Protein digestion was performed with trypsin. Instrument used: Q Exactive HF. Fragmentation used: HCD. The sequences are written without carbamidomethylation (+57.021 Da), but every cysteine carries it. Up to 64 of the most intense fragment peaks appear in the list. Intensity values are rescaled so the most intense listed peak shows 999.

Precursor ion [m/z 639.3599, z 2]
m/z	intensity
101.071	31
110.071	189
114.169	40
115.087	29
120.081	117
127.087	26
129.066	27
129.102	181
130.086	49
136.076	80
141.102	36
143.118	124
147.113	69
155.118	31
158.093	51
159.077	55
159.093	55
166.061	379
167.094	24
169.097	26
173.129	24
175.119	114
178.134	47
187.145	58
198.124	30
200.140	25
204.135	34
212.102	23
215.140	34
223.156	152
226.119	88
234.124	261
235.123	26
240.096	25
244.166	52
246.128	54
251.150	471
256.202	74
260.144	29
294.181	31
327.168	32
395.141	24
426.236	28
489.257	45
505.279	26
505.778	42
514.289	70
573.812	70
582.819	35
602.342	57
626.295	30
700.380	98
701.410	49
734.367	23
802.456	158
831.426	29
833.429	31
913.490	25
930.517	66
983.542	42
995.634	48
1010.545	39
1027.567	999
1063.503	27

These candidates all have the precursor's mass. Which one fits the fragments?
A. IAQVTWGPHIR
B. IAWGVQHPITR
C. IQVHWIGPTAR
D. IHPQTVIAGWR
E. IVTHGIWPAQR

D: IHPQTVIAGWR. Totals of matched b and y ions: 2 for A, 2 for B, 2 for C, 10 for D and 2 for E.

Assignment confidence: confident
Labelled peaks:
m/z 175.119: y1 +R
m/z 489.257: y4 +AGW
m/z 602.342: y5 +I
m/z 701.410: y6 +V
m/z 802.456: y7 +T
m/z 930.517: y8 +Q
m/z 1027.567: y9 +P
m/z 514.289: y9^2
m/z 582.819: y10^2 +H
m/z 251.150: b2 +IH
m/z 158.093: y1-17
m/z 913.490: y8-17
m/z 1010.545: y9-17
m/z 505.279: y9-18^2
m/z 505.778: y9-17^2
m/z 573.812: y10-18^2
m/z 223.156: a2
m/z 129.066: int. AG
m/z 198.124: int. PQ-28
m/z 226.119: int. PQ
m/z 327.168: int. PQT
m/z 426.236: int. PQTV
m/z 101.071: imm(Q)
m/z 110.071: imm(H)
m/z 159.093: imm(W)